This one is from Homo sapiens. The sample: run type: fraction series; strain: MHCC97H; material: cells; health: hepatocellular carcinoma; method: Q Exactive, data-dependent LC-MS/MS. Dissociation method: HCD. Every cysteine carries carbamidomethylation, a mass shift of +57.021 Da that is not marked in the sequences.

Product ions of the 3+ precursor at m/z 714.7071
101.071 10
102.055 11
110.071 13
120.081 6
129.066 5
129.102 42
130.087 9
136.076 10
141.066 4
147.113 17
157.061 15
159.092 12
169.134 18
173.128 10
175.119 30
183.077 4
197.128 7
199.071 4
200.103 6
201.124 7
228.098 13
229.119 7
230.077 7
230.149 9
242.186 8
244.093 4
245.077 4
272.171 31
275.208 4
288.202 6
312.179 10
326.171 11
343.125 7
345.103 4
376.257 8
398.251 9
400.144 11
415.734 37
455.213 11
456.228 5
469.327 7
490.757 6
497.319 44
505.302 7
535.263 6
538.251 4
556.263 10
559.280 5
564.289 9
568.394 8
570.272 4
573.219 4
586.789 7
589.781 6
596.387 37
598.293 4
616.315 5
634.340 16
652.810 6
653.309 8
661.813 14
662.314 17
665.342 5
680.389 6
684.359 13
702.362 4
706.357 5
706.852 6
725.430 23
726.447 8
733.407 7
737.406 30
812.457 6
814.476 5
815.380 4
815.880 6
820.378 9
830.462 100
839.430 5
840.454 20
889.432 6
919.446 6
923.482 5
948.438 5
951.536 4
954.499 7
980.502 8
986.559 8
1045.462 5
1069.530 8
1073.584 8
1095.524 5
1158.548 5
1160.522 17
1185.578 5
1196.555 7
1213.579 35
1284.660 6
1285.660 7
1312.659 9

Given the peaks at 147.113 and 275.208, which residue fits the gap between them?
A residue mass of 128.095, that of lysine (K), matches the observed gap of 128.095.

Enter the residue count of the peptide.
20 amino acid residues.

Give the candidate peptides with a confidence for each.
RGALVVEDNDSGVPVEETKK - very strong

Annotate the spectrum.
101.071 int(GA-CO)
102.055 E immonium
129.066 int(GA)
129.102 y1-H2O
130.087 y1-NH3
147.113 y1
169.134 int(VP-CO)
197.128 int(VP)
201.124 int(VE-CO)
229.119 int(VE)
230.077 int(DN)
230.149 int(TK)
245.077 int(ED)
275.208 y2
326.171 int(PVE)
345.103 int(DND)
376.257 y3
398.251 b4
415.734 y7^2+
455.213 int(PVEE)
469.327 a5
497.319 b5
505.302 y4
535.263 b10^2+
556.263 int(PVEET)
568.394 a6
570.272 b11-NH3^2+
596.387 b6
598.293 b12-H2O^2+
634.340 y5
684.359 int(PVEETK)
725.430 b7
733.407 y6
812.457 y7-H2O
830.462 y7
840.454 b8
954.499 b9
986.559 y9
1069.530 b10
1073.584 y10
1185.578 a12
1196.555 b12-NH3
1213.579 b12
1284.660 a13
1285.660 a13 isotope
1312.659 b13

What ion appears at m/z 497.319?
The peak at m/z 497.319 is assigned to b5, which represents the first 5 residues (RGALV), charge 1+.

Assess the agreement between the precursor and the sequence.
A theoretical m/z of 714.7061 puts the error at +1.4 ppm.